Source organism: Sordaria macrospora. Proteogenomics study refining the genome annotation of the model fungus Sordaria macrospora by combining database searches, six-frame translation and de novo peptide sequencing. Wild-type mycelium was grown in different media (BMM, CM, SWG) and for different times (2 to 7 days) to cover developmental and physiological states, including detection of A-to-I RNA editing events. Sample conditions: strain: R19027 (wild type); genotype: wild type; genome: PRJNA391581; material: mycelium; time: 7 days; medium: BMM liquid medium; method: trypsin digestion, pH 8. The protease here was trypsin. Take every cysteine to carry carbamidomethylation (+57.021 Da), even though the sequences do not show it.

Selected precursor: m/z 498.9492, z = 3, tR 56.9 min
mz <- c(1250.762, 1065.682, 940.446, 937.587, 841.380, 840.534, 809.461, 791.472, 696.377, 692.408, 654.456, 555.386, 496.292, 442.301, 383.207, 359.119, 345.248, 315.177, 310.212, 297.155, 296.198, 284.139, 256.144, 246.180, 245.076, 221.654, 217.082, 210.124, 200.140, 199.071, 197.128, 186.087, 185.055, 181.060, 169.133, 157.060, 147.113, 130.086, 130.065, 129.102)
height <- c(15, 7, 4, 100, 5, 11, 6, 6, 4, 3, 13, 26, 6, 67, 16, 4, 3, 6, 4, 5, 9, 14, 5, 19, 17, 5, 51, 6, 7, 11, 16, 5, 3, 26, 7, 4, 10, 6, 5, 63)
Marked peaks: y1-18 (129.102), y1-17 (130.086), y1 (147.113), int. PV-28 (169.133), int. NA (186.087), int. PV (197.128), int. AK (200.140), a2 (217.082), y4^2 (221.654), b2 (245.076), y2 (246.180), int. PW-28 (256.144), int. PW (284.139), int. PVV (296.198), int. VLP (310.212), y3 (345.248), b3 (359.119), int. PWV (383.207), y4 (442.301), int. PWVL (496.292), y5 (555.386), y6 (654.456), int. PWVLPV (692.408), y7 (840.534), b7 (841.380), y8 (937.587), b8 (940.446), y9 (1065.682), y11 (1250.762)
Candidate sequences:
  DENAKPWVLPVVK	0.99
Mods: none
Formula: C70H111N17O19
Calculated monoisotopic mass: 1493.8242 Da
Precursor error: +1.0 ppm
Cleavages seen: 11 of 12
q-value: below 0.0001
Protein: Aspartate aminotransferase (SMACR_01203, A0A8S8ZXZ0)
Residues: 106-118